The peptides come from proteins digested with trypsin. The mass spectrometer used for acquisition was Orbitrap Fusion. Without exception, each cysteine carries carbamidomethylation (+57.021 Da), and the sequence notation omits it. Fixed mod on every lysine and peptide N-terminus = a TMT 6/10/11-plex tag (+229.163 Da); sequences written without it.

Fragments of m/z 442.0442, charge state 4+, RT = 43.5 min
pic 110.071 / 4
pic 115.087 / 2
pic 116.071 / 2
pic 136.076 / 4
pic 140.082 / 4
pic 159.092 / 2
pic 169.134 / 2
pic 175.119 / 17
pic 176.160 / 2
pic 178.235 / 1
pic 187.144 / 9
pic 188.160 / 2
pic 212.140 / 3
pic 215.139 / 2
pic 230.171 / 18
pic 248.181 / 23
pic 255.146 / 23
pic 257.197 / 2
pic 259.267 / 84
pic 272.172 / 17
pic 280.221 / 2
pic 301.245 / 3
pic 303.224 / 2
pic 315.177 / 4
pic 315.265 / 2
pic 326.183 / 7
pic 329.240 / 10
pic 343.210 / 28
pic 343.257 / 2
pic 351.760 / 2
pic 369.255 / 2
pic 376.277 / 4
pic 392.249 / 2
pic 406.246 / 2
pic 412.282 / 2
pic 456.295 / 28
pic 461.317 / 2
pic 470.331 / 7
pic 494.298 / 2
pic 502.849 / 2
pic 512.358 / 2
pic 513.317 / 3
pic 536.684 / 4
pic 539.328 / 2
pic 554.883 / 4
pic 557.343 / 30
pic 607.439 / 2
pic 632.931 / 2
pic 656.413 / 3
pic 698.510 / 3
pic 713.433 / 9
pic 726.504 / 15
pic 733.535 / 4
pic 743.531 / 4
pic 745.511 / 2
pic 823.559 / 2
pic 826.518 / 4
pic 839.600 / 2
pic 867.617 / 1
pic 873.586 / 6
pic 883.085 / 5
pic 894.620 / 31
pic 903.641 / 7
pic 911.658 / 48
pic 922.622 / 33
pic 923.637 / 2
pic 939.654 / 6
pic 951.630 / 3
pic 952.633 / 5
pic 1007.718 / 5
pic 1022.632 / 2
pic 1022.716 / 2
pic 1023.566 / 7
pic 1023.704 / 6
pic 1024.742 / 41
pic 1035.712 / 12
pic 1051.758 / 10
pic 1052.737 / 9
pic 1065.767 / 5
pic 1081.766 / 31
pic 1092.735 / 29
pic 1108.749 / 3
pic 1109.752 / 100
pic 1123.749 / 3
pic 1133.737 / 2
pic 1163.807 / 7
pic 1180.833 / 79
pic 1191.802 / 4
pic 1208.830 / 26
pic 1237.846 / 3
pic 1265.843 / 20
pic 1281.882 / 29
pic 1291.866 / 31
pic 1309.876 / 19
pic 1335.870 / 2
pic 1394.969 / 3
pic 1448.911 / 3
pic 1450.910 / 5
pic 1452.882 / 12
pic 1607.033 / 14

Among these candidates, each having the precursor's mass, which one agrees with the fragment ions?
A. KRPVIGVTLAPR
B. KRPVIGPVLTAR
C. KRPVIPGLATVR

It's A: KRPVIGVTLAPR. Matches among the b and y ions: 16 for A, 10 for B and 8 for C.

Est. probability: 0.99
Fragment ions: 175.119 = y1 +R, 272.172 = y2 +P, 343.210 = y3 +A, 456.295 = y4 +L, 557.343 = y5 +T, 656.413 = y6 +V, 713.433 = y7 +G, 826.518 = y8 +I, 1022.632 = y10 +PV, 743.531 = b2 +KR, 939.654 = b4 +PV, 470.331 = b4++, 1052.737 = b5 +I, 1109.752 = b6 +G, 1208.830 = b7 +V, 1309.876 = b8 +T, 255.146 = y2-NH3, 326.183 = y3-NH3, 539.328 = y5-H2O, 726.504 = b2-NH3, 823.559 = b3-NH3, 412.282 = b3-NH3++, 922.622 = b4-NH3, 1035.712 = b5-NH3, 1092.735 = b6-NH3, 1191.802 = b7-NH3, 1291.866 = b8-H2O, 911.658 = a4, 1024.742 = a5, 1081.766 = a6, 1180.833 = a7, 1281.882 = a8, 883.085 = precursor++, 187.144 = internal TL-CO, 215.139 = internal TL, 230.171 = intact tag